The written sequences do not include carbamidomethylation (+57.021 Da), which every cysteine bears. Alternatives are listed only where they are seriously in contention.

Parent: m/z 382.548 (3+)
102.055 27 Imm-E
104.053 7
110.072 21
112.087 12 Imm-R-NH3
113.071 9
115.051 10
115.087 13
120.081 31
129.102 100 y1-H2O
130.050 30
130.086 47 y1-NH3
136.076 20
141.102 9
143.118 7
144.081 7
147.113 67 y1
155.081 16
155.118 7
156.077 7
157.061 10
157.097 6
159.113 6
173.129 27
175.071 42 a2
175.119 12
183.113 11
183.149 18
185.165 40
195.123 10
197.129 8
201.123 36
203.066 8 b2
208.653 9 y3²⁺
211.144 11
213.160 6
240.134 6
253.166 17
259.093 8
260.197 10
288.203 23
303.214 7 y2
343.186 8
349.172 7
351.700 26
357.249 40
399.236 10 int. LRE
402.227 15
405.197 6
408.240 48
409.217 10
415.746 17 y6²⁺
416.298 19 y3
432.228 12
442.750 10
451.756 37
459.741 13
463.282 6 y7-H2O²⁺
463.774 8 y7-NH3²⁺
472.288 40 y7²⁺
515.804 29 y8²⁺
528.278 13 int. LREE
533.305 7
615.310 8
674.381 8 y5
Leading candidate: DSLREELRK (prob. 99%)
Modifications: none
Calculated monoisotopic mass: 1144.6200 Da
Matched intensity: 40%
Species: Mus musculus
Neutral mass: 1144.622 Da

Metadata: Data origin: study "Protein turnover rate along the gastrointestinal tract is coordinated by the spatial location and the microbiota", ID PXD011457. The biological material was derived from Mus musculus. Experimental condition: fraction: SAX fraction pH 11. The digest was prepared with trypsin. Tandem mass spectra were obtained by HCD.